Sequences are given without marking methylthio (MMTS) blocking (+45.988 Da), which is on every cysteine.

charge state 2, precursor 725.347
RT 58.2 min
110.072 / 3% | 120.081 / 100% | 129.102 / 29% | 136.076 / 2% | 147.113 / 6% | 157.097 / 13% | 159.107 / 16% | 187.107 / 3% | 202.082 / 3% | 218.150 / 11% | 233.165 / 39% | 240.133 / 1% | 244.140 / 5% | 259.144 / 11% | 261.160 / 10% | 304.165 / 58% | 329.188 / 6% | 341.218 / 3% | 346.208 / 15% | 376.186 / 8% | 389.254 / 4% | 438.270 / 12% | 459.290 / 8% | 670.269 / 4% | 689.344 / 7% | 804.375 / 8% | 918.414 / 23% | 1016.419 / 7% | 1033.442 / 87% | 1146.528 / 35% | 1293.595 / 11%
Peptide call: GVFIDNDDDIQAK
P(correct): 99%
PTMs: none
Chemical formula: C62H96N16O24
From protein: Uncharacterized protein (POCTA_138.1.T0150358, A0A8S1SXG9)
Precursor neutral mass: 1448.679 Da
Fragment assignments:
| m/z | ion |
|---|---|
| 147.11 | y1 +K |
| 218.15 | y2 +A |
| 346.21 | y3 +Q |
| 459.29 | y4 +I |
| 689.34 | y6 +DD |
| 804.38 | y7 +D |
| 918.41 | y8 +N |
| 1033.44 | y9 +D |
| 1146.53 | y10 +I |
| 1293.60 | y11 +F |
| 157.10 | b2 +GV |
| 304.17 | b3 +F |
| 1016.42 | y9-NH3 |
| 129.10 | a2 |
| 233.17 | int. FI-CO |
| 261.16 | int. FI |
| 376.19 | int. FID |
| 120.08 | Imm-F |

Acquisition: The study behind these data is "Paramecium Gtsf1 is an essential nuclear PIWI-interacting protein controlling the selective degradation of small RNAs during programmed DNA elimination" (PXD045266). Sampled organism(s): Paramecium triaurelia. Experimental condition: strain: 51; material: whole cells; time: about 1.5 h before onset of autogamy; extract: anti-FLAG immunoprecipitation. enzyme=trypsin. The instrument in this experiment was LTQ Orbitrap Elite.